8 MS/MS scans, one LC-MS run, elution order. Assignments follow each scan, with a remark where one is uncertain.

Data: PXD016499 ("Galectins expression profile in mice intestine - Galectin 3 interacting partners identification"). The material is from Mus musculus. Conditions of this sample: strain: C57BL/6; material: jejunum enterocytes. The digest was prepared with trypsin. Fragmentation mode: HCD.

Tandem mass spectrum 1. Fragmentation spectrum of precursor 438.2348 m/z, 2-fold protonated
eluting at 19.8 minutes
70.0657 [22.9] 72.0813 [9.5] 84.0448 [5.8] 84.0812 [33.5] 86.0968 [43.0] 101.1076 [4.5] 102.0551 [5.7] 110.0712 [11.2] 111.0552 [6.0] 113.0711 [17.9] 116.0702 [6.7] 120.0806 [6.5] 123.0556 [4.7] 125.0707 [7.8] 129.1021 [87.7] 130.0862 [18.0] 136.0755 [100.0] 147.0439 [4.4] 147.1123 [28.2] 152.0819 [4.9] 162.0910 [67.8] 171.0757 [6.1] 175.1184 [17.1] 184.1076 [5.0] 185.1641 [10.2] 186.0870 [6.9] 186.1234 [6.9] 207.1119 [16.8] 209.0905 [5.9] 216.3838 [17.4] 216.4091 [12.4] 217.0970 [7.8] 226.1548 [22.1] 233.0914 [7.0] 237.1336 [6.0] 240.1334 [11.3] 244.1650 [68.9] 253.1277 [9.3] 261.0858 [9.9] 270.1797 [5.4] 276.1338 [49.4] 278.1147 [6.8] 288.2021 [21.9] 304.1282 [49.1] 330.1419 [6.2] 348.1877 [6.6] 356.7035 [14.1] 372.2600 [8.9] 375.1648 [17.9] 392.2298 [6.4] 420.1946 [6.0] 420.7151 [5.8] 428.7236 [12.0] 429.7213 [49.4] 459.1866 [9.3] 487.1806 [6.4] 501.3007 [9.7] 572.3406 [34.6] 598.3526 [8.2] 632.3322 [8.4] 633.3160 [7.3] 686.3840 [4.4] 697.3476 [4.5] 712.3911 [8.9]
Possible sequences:
1. (+26)-YNAEKPK [more likely than not]
Observed mass: 874.455 Da
Identified fragments:
y1 147.1123
y2 244.1650
y3 372.2600
y4 501.3007
y5 572.3406
y6 686.3840
b2 304.1282
b3 375.1648
y1-H2O 129.1021
y1-NH3 130.0862
y2-H2O 226.1548
b4-NH3 487.1806
a1 162.0910
a2 276.1338
parent-NH3^2 429.7213
internal-NA 186.0870
immonium P 70.0657
immonium E-H2O 84.0448
immonium K-NH3 84.0812
immonium K 101.1076
immonium E 102.0551
immonium Y 136.0755

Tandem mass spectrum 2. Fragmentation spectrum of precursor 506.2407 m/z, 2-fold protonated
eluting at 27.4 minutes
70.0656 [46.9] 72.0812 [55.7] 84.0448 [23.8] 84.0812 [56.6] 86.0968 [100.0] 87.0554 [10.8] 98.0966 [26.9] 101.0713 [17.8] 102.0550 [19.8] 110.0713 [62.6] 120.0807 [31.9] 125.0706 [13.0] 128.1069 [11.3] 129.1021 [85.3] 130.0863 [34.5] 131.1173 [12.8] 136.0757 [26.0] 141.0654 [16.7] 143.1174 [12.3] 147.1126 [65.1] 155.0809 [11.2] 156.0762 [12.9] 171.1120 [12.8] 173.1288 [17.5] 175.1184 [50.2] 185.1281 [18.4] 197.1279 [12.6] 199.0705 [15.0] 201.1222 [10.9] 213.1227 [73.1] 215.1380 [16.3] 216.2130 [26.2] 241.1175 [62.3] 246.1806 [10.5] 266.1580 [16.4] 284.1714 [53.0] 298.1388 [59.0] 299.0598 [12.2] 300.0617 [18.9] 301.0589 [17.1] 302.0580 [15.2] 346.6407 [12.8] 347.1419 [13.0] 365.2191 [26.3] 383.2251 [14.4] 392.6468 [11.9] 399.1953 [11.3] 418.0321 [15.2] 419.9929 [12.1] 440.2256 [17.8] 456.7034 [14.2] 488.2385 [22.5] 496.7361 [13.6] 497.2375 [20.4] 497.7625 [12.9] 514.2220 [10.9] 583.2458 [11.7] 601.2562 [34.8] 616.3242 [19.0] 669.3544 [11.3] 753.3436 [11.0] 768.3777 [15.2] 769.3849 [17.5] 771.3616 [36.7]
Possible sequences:
1. (+26)-VDGLSDDHK [more likely than not]
Observed mass: 1010.467 Da
Identified fragments:
y1 147.1126
y2 284.1714
y3 399.1953
y4 514.2220
y5 601.2562
y7 771.3616
b2 241.1175
b3 298.1388
y1-H2O 129.1021
y1-NH3 130.0863
y2-H2O 266.1580
y5-H2O 583.2458
y7-H2O 753.3436
a1 98.0966
a2 213.1227
parent-H2O^2 497.2375
internal-GL-CO 143.1174
internal-GL 171.1120
internal-LS-CO 173.1288
internal-LS 201.1222
immonium V 72.0812
immonium K-NH3 84.0812
immonium L/I 86.0968
immonium H 110.0713

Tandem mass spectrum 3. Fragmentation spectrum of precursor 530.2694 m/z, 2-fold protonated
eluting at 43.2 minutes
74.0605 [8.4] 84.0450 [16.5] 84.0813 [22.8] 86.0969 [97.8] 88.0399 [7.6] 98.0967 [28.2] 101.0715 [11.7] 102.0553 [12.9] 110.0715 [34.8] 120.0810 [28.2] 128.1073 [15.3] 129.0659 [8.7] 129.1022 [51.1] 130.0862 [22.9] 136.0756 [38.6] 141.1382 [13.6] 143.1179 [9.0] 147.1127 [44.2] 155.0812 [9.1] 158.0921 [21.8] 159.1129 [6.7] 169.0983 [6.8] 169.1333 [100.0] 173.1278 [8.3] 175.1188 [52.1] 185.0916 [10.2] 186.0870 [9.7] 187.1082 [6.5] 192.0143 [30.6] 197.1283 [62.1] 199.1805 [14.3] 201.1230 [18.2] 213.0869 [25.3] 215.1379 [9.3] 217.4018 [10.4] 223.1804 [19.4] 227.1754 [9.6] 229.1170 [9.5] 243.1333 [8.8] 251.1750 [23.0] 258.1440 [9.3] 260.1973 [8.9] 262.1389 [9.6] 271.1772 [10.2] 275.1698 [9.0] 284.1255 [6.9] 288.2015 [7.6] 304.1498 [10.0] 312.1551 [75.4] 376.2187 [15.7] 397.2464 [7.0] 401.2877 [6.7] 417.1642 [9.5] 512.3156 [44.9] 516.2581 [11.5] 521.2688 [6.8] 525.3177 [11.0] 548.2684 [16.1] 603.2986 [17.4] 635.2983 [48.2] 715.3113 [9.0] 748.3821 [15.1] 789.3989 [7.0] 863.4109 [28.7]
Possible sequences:
1. (+26)-VADISGDTQK [highly likely]
Mods: an acetaldehyde adduct on the N-terminus; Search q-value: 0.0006; Species: Mus musculus; Observed mass: 1058.524 Da
Identified fragments:
y1 147.1127
y2 275.1698
y3 376.2187
y5 548.2684
y6 635.2983
y7 748.3821
y8 863.4109
b2 197.1283
b3 312.1551
y1-H2O 129.1022
y1-NH3 130.0862
y2-NH3 258.1440
a1 98.0967
a2 169.1333
parent-H2O^2 521.2688
internal-IS-CO 173.1278
internal-IS 201.1230
internal-DI 229.1170
immonium T 74.0605
immonium Q-NH3 84.0450
immonium K-NH3 84.0813
immonium L/I 86.0969
immonium D 88.0399
immonium Q 101.0715

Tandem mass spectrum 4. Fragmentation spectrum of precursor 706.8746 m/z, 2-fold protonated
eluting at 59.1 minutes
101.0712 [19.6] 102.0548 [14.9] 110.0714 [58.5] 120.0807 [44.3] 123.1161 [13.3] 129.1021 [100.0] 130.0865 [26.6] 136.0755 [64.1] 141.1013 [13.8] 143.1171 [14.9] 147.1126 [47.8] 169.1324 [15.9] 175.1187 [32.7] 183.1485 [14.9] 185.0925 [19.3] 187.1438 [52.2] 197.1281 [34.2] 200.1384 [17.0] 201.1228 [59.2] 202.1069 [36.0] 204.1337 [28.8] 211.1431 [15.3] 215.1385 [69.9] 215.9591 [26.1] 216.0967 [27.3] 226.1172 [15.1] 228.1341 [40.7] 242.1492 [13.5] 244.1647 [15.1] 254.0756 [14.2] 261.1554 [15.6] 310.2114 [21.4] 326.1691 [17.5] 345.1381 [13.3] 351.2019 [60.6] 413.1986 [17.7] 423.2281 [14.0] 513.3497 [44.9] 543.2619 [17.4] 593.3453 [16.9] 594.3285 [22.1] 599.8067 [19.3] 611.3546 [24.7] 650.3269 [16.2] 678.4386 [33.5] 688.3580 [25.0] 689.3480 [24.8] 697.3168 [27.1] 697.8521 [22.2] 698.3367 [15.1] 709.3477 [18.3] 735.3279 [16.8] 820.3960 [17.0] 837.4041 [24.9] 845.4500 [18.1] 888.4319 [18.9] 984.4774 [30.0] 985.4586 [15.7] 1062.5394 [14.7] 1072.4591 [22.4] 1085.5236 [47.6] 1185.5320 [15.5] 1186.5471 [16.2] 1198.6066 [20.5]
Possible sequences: unidentified
Observed mass: 1411.735 Da

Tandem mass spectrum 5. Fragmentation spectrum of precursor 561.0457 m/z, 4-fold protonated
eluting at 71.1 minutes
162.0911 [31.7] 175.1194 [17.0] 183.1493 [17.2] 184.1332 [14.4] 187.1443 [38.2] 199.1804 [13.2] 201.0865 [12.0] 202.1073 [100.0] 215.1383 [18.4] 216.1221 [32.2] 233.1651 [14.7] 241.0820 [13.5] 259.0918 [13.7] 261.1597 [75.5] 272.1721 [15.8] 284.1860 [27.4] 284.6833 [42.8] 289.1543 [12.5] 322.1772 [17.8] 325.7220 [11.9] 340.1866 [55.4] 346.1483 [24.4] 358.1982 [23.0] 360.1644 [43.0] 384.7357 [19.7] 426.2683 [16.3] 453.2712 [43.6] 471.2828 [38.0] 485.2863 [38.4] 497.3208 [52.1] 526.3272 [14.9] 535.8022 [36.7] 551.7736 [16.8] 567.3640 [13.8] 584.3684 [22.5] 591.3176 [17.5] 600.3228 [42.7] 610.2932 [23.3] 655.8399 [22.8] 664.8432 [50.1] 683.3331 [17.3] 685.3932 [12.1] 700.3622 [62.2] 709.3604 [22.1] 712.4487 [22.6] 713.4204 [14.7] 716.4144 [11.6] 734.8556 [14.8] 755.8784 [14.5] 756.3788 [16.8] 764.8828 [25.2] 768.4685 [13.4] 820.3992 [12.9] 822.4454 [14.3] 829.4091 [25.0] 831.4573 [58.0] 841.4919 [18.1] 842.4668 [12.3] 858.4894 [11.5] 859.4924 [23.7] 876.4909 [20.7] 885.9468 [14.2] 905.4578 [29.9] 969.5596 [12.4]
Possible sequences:
1. (ac)-LTTIIEEAEETQESKPKPR [more likely than not]
Observed mass: 2240.154 Da
Identified fragments:
y1 175.1194
y2 272.1721
y4 497.3208
y6 712.4487
y7 841.4919
y8 969.5596
y8^2 485.2863
y9^2 535.8022
y10^2 600.3228
y11^2 664.8432
y12^2 700.3622
y13^2 764.8828
y14^2 829.4091
y15^2 885.9468
b3 358.1982
b4 471.2828
b5 584.3684
b6 713.4204
y10-H2O^2 591.3176
y11-H2O^2 655.8399
y13-H2O^2 755.8784
y13-NH3^2 756.3788
y14-H2O^2 820.3992
b3-H2O 340.1866
b4-H2O 453.2712
internal-TI-CO 187.1443
internal-EA 201.0865
internal-TI 215.1383
internal-EE-H2O 241.0820
internal-EE 259.0918

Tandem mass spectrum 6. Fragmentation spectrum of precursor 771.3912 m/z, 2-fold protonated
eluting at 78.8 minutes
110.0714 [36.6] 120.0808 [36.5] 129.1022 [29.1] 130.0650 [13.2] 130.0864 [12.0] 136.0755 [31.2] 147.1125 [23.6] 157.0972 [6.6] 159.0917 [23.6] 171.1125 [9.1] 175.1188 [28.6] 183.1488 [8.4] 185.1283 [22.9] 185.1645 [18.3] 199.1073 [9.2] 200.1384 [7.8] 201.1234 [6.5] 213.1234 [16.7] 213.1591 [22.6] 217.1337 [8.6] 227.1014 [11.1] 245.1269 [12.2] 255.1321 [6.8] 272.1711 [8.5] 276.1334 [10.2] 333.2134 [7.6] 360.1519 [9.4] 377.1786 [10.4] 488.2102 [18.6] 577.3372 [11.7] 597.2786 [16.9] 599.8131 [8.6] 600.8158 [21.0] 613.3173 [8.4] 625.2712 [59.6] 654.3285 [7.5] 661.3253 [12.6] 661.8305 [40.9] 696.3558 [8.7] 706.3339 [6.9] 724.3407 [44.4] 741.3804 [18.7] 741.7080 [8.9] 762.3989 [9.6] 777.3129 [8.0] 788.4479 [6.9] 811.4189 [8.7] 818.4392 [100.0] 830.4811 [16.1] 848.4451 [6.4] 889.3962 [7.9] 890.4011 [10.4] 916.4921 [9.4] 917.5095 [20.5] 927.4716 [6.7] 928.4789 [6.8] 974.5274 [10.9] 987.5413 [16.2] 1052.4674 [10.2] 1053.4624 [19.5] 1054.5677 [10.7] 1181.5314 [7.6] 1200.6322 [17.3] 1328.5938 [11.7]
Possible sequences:
1. (+26)-FADQHVPGSPFSVK [highly likely]
Mods: an acetaldehyde adduct on the N-terminus; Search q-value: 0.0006; Species: Mus musculus; Observed mass: 1540.768 Da
Identified fragments:
y1 147.1125
y3 333.2134
y5 577.3372
y8 818.4392
y9 917.5095
y10 1054.5677
b2 245.1269
b3 360.1519
b4 488.2102
b5 625.2712
b6 724.3407
y1-H2O 129.1022
y1-NH3 130.0864
b6-H2O 706.3339
a2 217.1337
a5 597.2786
immonium H 110.0714
immonium F 120.0808

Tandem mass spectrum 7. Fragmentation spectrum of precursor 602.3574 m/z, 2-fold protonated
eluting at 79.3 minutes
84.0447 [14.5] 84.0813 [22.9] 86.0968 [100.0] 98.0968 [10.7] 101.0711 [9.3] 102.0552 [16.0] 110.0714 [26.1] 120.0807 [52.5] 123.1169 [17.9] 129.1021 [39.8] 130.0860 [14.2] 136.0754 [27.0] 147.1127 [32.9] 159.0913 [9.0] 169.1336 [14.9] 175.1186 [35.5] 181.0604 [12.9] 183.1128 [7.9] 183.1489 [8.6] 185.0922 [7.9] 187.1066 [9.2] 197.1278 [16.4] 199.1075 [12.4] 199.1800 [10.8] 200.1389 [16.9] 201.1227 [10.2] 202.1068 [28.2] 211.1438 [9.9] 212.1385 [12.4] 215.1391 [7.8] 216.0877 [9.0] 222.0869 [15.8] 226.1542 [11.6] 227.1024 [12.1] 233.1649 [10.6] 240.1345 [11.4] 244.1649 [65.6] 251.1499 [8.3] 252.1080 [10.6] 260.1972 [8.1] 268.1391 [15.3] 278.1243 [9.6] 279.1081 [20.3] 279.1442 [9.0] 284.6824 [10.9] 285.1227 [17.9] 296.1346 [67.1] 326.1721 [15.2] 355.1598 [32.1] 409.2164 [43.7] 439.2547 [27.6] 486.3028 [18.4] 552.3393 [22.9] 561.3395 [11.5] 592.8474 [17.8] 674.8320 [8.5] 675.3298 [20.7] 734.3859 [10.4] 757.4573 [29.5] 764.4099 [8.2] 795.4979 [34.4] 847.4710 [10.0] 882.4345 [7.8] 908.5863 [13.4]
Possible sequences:
1. TH(cam)LPIDLLPK [about even]
2. (cam)-THLPIDLLPK [less likely]
The doubt is over which residue is modified.
Observed mass: 1202.700 Da
Identified fragments for the leading candidate:
y1 147.1127
y2 244.1649
y7 795.4979
y8 908.5863
b2 296.1346
b3 409.2164
b6 734.3859
b7 847.4710
y1-H2O 129.1021
y1-NH3 130.0860
y2-H2O 226.1542
b2-H2O 278.1243
a2 268.1391
internal-PID 326.1721
internal-LPID 439.2547
internal-PIDLL 552.3393
immonium K-NH3 84.0813
immonium L/I 86.0968
immonium H 110.0714

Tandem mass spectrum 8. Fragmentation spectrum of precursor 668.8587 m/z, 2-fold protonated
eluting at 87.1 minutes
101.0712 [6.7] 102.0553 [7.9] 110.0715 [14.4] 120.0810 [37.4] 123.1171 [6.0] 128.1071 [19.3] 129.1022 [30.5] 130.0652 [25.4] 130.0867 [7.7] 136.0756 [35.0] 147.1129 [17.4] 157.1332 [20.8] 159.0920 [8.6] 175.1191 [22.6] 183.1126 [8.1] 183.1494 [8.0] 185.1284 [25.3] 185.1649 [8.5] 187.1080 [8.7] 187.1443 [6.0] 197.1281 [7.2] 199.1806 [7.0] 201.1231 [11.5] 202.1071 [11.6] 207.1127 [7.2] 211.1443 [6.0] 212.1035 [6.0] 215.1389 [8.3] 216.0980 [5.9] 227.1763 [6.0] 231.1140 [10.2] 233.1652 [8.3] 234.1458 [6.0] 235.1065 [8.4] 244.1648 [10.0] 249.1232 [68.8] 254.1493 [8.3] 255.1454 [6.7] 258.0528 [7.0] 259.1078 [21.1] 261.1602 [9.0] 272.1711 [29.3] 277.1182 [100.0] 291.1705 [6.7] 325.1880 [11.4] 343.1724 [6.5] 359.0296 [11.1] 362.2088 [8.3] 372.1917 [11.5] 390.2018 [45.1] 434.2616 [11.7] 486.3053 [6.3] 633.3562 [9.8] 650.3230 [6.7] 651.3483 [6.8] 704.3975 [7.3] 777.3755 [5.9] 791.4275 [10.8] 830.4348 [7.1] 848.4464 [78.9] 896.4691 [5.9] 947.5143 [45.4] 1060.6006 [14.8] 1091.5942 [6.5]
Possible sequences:
1. (ac)-SFLVGSAAQSLSK [more likely than not]
Observed mass: 1335.703 Da
Identified fragments:
y1 147.1129
y2 234.1458
y4 434.2616
y6 633.3562
y7 704.3975
y8 791.4275
y9 848.4464
y10 947.5143
y11 1060.6006
b2 277.1182
b3 390.2018
y1-H2O 129.1022
y1-NH3 130.0867
y9-H2O 830.4348
b2-H2O 259.1078
b3-H2O 372.1917
a1 102.0553
a2 249.1232
a3 362.2088
internal-SL-H2O 183.1126
internal-SL 201.1231
internal-QS 216.0980
internal-FL-CO 233.1652
internal-FL 261.1602
immonium Q 101.0712
immonium F 120.0810